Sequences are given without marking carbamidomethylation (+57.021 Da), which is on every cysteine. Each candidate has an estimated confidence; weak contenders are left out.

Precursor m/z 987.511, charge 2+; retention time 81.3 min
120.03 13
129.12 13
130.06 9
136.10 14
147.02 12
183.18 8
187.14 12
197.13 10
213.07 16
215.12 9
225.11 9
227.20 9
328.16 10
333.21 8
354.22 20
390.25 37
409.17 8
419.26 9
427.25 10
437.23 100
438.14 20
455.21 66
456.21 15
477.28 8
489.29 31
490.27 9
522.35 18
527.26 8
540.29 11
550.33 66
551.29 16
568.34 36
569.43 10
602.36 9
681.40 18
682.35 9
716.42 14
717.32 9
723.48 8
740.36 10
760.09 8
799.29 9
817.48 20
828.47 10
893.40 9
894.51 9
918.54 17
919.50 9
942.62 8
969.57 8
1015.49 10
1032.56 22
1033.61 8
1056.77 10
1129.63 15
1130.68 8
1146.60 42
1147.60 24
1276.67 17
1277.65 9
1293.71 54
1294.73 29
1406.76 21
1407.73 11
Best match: [Gln->pyro-Glu]-QLETLLFNNTTNIVGGEK (very strong)
Theoretical neutral mass: 1973.0106 Da; Neutral mass: 1973.007 Da
Annotation: 120.03 = imm. F; 129.12 = y1-H2O; 147.02 = y1; 197.13 = a2; 225.11 = b2; 333.21 = y3; 354.22 = b3; 390.25 = y4; 427.25 = a4; 437.23 = b4-H2O; 455.21 = b4; 456.21 = b4 13C; 489.29 = y5; 490.27 = y5 13C; 540.29 = a5; 550.33 = b5-H2O; 568.34 = b5; 569.43 = b5 13C; 602.36 = y6; 681.40 = b6; 682.35 = b6 13C; 716.42 = y7; 817.48 = y8; 828.47 = b7; 918.54 = y9; 919.50 = y9 13C; 942.62 = b8; 1015.49 = y10-NH3; 1032.56 = y10; 1033.61 = y10 13C; 1129.63 = y11-NH3 or a10; 1146.60 = y11; 1147.60 = y11 13C; 1276.67 = y12-NH3; 1277.65 = y12-NH3 13C; 1293.71 = y12; 1294.73 = y12 13C; 1406.76 = y13; 1407.73 = y13 13C

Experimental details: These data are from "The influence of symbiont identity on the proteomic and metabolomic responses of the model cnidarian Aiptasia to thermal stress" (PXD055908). The sample under study is from Exaiptasia diaphana. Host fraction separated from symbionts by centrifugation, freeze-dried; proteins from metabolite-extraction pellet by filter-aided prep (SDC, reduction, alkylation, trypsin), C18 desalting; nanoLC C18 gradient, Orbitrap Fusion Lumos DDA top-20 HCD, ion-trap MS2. Experimental condition: material: host tissue fraction (symbionts removed). Digestion: trypsin. Precursors were fragmented using HCD; instrument: Orbitrap Fusion Lumos. Fragment tolerance: 0.5 m/z.